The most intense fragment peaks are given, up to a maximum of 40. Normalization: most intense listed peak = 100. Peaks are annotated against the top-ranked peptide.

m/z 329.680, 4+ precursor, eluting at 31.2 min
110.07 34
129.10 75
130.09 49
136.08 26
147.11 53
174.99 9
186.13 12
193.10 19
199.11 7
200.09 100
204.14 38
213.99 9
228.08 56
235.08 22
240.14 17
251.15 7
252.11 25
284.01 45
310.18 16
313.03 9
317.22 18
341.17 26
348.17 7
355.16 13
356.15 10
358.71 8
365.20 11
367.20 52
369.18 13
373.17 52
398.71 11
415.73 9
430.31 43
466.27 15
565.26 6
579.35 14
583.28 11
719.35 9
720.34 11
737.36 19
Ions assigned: [(129.10, "y1-H2O"), (147.11, "y1"), (373.17, "b3"), (367.20, "y3"), (130.09, "y1-NH3"), (110.07, "immonium H"), (136.08, "immonium Y"), (252.11, "internal-NH"), (737.36, "b6"), (240.14, "b2-H2O"), (310.18, "y2"), (466.27, "y4"), (579.35, "y5"), (369.18, "b6²⁺"), (365.20, "internal-LNH"), (583.28, "b5-NH3"), (356.15, "b3-NH3"), (719.35, "b6-H2O"), (415.73, "y7²⁺"), (358.71, "y6²⁺"), (251.15, "internal-HL")]
Proposed peptides:
  KEDLNHLVGYK (very likely, 90%)
Calculated monoisotopic mass: 1314.6932 Da | Bonds covered: 8 of 10 | Protein match: Nucleotide triphosphate diphosphatase NUDT15 (NUDT15, Q9NV35) | Position in protein: 150-160 | Order taken from the database: K1-D3

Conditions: The sample under study is from Homo sapiens. Fragmentation was done with HCD.